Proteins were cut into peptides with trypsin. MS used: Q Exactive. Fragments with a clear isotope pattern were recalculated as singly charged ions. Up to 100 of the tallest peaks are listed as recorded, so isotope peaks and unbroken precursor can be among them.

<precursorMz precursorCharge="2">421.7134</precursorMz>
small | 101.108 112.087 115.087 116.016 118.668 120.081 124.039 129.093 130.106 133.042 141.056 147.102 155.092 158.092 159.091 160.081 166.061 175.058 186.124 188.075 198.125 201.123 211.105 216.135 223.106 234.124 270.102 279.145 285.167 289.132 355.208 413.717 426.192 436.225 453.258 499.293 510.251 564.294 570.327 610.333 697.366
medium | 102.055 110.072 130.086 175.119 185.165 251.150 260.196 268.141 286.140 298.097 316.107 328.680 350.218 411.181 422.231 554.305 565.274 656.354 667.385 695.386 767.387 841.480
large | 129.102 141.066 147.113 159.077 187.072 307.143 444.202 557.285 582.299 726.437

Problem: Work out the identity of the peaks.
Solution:
444.202: y3
307.143: y2
129.102: y1-H2O
147.113: y1
187.072: b2
159.077: a2
557.285: y4
130.086: y1-NH3
110.072: immonium H
656.354: y5
298.097: int. HC(+57.02)
102.055: immonium E
767.387: y6-H2O
350.218: int. VIH
251.150: int. IH
286.140: b3
411.181: int. IHC(+57.02)
328.680: y5++
289.132: y2-H2O
426.192: y3-H2O
279.145: y4++
270.102: int. HC(+57.02)-CO
101.108: immonium K
130.106: y1-H2O isotope
510.251: int. VIHC(+57.02)
188.075: b2 isotope
160.081: a2 isotope
133.042: immonium C(cam)

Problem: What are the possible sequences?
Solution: GEVIHC(+57.02)K, probability 99%

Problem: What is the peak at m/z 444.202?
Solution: For m/z 444.202, the assignment is y3: the last 3 residues (HCK), charge 1+.

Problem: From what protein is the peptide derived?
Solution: Syntaxin-11 (STX11, O75558), residues 97 to 103.

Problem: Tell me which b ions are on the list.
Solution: b2 and b3.